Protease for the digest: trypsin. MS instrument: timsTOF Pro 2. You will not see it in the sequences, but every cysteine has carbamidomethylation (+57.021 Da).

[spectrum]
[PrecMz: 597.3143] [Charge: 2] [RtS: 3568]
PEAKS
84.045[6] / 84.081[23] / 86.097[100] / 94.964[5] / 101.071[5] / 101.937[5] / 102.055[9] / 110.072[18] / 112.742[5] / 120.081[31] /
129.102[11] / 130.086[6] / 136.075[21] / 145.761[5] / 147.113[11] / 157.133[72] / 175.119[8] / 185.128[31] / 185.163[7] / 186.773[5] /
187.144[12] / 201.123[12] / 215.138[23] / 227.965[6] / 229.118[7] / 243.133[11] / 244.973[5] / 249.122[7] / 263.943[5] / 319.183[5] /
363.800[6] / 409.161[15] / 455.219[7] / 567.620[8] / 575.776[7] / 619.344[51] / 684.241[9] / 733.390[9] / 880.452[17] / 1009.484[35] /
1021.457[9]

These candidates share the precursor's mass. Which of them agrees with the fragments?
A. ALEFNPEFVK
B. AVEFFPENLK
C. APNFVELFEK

A (ALEFNPEFVK).

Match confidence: near certain
Identified fragments: 84.045 E-H2O immonium | 84.081 K-NH3 immonium | 86.097 L/I immonium | 102.055 E immonium | 120.081 F immonium | 129.102 y1-H2O | 130.086 y1-NH3 | 147.113 y1 | 157.133 a2 | 185.128 b2 | 215.138 internal-LE-CO | 243.133 internal-LE | 619.344 y5 | 733.390 y6 | 880.452 y7 | 1009.484 y8